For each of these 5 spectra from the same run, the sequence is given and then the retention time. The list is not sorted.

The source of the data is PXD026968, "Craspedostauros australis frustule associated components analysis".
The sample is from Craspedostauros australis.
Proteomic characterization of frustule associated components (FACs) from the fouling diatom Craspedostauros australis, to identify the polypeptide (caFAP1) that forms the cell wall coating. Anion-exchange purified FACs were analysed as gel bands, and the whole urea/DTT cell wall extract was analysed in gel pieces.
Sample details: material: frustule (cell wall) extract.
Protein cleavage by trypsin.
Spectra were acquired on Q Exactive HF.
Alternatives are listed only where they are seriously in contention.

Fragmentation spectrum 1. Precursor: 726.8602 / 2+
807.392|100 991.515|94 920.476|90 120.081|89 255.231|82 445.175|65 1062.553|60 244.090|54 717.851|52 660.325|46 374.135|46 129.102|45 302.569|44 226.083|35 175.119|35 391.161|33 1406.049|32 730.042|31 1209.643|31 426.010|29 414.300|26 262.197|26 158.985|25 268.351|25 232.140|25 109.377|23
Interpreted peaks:
175.12 → y1 +R
232.14 → y2 +G
660.33 → y6
807.39 → y7 +F
920.48 → y8 +L
991.52 → y9 +A
1062.55 → y10 +A
1209.64 → y11 +F
244.09 → b2 +QD
391.16 → b3 +F
226.08 → b2-18
374.14 → b3-17
445.18 → b4-17
717.85 → prec-18^2
120.08 → immonium F
Interpretation: QDFAALFDEAIGR
Conf.: confident, 99%
Recorded at 64.7 min

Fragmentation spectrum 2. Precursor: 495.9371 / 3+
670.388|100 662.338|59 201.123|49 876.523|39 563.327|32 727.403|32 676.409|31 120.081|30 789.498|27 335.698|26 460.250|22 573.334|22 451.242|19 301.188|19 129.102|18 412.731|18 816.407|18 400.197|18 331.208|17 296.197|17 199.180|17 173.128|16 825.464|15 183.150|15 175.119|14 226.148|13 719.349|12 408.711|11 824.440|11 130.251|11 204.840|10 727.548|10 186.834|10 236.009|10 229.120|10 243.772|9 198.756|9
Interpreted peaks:
175.12 → y1 +R
331.21 → y3 +GV
460.25 → y4 +E
573.33 → y5 +I
670.39 → y6 +P
335.70 → y6^2
727.40 → y7 +G
412.73 → y8^2 +P
451.24 → b3 +FRF
662.34 → b5 +PN
816.41 → b7 +PG
408.71 → b7^2
400.20 → b7-17^2
120.08 → immonium F
Interpretation: FRFPNPGPIEGVR
Conf.: confident, 99%
Recorded at 62.0 min

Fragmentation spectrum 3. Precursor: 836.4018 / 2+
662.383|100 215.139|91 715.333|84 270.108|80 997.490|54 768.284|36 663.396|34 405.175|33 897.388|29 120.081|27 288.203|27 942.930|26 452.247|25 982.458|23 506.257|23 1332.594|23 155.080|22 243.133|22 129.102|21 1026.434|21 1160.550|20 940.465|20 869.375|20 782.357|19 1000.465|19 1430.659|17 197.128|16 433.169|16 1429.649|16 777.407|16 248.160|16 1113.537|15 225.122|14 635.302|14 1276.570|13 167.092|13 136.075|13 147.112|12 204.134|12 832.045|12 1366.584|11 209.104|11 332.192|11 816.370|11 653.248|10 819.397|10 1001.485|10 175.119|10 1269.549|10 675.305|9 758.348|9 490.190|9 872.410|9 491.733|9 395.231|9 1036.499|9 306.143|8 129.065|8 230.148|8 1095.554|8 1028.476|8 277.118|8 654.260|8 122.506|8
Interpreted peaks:
147.11 → y1 +K
248.16 → y2 +T
395.23 → y3 +F
452.25 → y4 +G
662.38 → y6 +PL
777.41 → y7 +D
940.47 → y8 +Y
997.49 → y9 +G
1160.55 → y10 +Y
1332.59 → y12 +GD
1429.65 → y13 +P
715.33 → y13^2
243.13 → b2 +EI
675.31 → b6
129.10 → y1-18
230.15 → y2-18
225.12 → b2-18
215.14 → a2
155.08 → int. PG
270.11 → int. PGD
306.14 → int. GFT
433.17 → int. PGDY
490.19 → int. PGDYG
653.25 → int. PGDYGY
120.08 → immonium F
136.08 → immonium Y
1430.66 → y13 isotope
Interpretation: EIPGDYGYDPLGFTK
Conf.: confident, 99%
Recorded at 56.0 min

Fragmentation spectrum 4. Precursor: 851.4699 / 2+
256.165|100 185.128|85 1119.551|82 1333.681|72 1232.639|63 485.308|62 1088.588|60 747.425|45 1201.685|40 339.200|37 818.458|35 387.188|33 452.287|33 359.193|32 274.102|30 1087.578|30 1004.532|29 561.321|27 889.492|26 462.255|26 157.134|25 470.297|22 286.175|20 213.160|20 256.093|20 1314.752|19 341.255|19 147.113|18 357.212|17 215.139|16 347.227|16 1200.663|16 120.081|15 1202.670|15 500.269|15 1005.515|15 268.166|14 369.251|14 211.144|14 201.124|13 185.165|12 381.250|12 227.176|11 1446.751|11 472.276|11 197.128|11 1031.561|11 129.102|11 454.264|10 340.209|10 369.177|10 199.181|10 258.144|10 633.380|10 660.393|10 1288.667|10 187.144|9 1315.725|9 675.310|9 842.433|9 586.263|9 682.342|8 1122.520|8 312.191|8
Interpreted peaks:
147.11 → y1 +K
347.23 → y3 +TV
462.26 → y4 +D
561.32 → y5 +V
660.39 → y6 +V
747.43 → y7 +S
818.46 → y8 +A
889.49 → y9 +A
1004.53 → y10 +D
1119.55 → y11 +D
1232.64 → y12 +L
1333.68 → y13 +T
1446.75 → y14 +L
185.13 → b2 +LA
256.17 → b3 +A
369.25 → b4 +L
470.30 → b5 +T
129.10 → y1-18
452.29 → b5-18
157.13 → a2
341.26 → a4
187.14 → int. LT-28
197.13 → int. LT-18
201.12 → int. TV
215.14 → int. LT
258.14 → int. ASV
268.17 → int. ALT-18
286.18 → int. ALT
357.21 → int. AALT
Interpretation: LAALTLDDAASVVDTVK
Conf.: confident, 99%
Recorded at 58.7 min

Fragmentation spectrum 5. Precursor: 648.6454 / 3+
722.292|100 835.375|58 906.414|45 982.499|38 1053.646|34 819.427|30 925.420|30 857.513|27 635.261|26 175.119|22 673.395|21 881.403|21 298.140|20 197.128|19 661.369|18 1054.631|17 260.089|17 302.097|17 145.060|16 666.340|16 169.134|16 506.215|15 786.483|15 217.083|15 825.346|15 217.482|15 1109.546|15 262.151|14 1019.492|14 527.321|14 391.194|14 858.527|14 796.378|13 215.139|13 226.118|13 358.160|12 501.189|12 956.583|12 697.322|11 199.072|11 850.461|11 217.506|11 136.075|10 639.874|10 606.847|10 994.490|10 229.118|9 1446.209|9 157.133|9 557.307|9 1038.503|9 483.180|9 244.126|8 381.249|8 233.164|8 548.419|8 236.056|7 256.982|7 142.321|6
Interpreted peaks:
175.12 → y1 +R
262.15 → y2 +S
391.19 → y3 +E
506.22 → y4 +D
635.26 → y5 +E
722.29 → y6 +S
835.38 → y7 +I
906.41 → y8 +A
1019.49 → y9 +I
145.06 → b2 +SG
260.09 → b3 +D
501.19 → b6 +PGS
697.32 → b8 +PV
796.38 → b9 +V
925.42 → b10 +E
1038.50 → b11 +I
1109.55 → b12 +A
483.18 → b6-18
169.13 → int. PV-28
197.13 → int. PV
199.07 → int. SE-18
217.08 → int. SE
229.12 → int. VE
Interpretation: SGDPGSPVVEIAISEDESR
Conf.: confident, 99%
Recorded at 51.4 min